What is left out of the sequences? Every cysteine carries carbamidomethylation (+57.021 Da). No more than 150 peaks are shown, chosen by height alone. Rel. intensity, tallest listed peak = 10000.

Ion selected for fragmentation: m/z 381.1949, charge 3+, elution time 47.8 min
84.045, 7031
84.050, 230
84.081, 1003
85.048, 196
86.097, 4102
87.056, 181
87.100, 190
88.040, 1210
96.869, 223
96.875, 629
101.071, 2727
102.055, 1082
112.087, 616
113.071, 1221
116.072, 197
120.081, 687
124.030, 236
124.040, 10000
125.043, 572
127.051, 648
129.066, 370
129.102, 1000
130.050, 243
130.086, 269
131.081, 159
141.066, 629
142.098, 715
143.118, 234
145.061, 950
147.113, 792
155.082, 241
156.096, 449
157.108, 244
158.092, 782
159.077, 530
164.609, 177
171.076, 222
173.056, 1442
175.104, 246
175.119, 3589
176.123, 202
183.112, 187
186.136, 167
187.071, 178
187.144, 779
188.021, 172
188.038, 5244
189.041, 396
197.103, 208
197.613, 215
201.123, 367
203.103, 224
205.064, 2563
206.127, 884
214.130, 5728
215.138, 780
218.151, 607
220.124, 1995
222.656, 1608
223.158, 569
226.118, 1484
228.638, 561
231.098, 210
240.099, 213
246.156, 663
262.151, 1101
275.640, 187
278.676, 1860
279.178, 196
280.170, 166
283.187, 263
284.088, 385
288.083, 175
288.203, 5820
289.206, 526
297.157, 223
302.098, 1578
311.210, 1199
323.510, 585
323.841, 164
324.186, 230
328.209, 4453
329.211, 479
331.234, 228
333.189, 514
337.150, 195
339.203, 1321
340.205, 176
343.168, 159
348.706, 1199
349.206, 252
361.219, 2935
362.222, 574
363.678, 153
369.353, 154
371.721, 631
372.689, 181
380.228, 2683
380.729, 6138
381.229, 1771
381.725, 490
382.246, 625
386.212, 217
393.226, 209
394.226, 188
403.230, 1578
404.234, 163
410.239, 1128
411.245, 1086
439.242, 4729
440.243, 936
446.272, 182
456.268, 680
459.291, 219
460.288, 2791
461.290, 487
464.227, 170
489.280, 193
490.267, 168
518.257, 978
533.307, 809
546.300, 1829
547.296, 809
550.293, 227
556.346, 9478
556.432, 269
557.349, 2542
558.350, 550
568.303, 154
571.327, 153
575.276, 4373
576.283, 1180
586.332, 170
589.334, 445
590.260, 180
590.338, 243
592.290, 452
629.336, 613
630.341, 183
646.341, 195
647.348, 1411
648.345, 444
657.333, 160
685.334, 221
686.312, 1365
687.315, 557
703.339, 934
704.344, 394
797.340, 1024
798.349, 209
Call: RGPQQGDDLR
Chance of being right: 99%
Chemical formula: C45H76N18O17; Calculated monoisotopic mass: 1140.5636 Da; Precursor error: -0.6 ppm; Backbone bonds with an ion: 8 of 9; Precursor neutral mass: 1140.563 Da
Fragment ions: 175.119 y1 | 288.203 y2 | 403.230 y3 | 518.257 y4 | 575.276 y5 | 703.339 y6 | 214.130 b2 | 156.096 b3^2+ | 439.242 b4 | 220.124 b4^2+ | 157.108 y1-18 | 158.092 y1-17 | 686.312 y6-17 | 343.168 y6-18^2+ | 197.103 b2-17 | 275.640 b5-17^2+ | 186.136 a2 | 283.187 a3 | 411.245 a4 | 288.083 int GDD | 84.045 imm(Q-17) | 86.097 imm(L/I) | 88.040 imm(D) | 101.071 imm(Q) | 112.087 imm(R-17) | 85.048 imm(Q-17) isotope | 87.100 imm(L/I) isotope | 176.123 y1 isotope | 289.206 y2 isotope | 404.234 y3 isotope | 440.243 b4 isotope | 576.283 y5 isotope | 687.315 y6-17 isotope | 704.344 y6 isotope

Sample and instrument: Digested with trypsin. Instrument: Q Exactive (fragmentation by HCD).